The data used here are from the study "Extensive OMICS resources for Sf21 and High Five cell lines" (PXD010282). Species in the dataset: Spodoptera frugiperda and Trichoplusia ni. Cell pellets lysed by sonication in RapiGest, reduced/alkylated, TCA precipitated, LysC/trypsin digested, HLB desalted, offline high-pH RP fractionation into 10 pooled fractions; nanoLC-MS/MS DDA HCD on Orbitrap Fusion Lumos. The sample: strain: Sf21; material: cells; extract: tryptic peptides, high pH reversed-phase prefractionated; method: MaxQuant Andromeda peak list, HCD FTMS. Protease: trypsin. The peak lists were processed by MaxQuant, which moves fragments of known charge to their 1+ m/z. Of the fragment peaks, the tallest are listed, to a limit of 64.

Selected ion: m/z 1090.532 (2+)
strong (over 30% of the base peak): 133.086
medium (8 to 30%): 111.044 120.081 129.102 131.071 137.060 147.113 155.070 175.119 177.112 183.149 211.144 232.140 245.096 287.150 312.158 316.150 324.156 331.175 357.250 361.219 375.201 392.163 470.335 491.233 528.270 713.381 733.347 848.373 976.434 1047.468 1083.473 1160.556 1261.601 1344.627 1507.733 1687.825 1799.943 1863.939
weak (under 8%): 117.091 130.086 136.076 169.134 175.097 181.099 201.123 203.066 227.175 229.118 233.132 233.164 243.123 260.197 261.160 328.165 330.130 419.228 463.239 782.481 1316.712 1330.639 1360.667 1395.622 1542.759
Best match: SDLIPM(ox)FVTLAQDEQDSVR, probability 99%
PTMs: oxidation on M6
Elemental formula: C93H150N24O34S
Calculated monoisotopic mass: 2179.0467 Da
Backbone bonds with an ion: 12 of 18
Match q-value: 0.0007
Fragment annotation:
immonium F	120.081
y1	175.119
b2	203.066
b3	316.150
y3	361.219
internal-PM(ox)F	392.163
internal-PM(ox)FV	491.233
y6	733.347
y7	848.373
y8	976.434
y9	1047.468
y10	1160.556
y11	1261.601
y12	1360.667
y13	1507.733
y15-CH4SO	1687.825